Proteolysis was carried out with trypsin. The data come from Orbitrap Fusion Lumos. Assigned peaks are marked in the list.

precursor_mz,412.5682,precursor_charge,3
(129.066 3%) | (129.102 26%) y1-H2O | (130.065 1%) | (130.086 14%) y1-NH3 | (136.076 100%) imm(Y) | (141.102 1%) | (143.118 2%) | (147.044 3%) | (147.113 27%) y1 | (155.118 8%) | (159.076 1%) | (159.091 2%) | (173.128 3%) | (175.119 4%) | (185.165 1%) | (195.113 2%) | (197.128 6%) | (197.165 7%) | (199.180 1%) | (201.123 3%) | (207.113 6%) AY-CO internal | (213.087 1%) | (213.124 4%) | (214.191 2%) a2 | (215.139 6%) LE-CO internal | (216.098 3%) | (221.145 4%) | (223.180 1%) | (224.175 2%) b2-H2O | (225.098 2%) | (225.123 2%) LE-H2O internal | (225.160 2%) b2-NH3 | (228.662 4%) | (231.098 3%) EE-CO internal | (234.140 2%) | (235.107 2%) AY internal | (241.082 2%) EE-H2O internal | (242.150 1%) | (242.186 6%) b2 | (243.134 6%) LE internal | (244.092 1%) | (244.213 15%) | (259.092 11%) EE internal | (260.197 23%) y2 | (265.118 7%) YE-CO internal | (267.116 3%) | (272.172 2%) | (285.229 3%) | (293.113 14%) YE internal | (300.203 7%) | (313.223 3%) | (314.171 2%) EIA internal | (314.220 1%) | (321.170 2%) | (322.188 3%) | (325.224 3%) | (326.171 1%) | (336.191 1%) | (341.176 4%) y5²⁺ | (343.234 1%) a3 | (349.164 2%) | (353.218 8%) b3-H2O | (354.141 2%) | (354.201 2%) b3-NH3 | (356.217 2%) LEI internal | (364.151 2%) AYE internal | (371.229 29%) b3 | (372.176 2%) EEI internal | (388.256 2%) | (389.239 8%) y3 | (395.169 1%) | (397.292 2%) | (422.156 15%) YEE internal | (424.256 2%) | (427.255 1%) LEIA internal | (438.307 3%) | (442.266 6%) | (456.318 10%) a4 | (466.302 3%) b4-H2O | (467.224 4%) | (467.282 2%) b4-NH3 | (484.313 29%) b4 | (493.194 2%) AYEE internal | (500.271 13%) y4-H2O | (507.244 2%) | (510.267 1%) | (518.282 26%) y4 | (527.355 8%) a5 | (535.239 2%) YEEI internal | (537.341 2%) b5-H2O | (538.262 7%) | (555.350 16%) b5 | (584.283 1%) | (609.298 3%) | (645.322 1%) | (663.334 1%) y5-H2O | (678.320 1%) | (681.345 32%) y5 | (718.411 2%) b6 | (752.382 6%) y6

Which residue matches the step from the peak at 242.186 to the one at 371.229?
Difference 129.043, in line with glutamate (E) (residue mass 129.043).

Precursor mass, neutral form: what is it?
M = (m/z − 1.00728) × 3 = 1234.683 Da.

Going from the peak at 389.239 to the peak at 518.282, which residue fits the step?
Gap 129.043: glutamate (E), residue mass 129.043.

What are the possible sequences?
KLEIAYEEIK
Match probability: 99%
Alternative assignments: -

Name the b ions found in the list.
b2, b3, b4, b5 and b6.

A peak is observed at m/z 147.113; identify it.
The identity of the m/z 147.113 peak is y1: the last residue (K), charge 1+.

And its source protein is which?
Malate dehydrogenase (EHI_030810, A0A8U0WPY4), residues 339 to 348.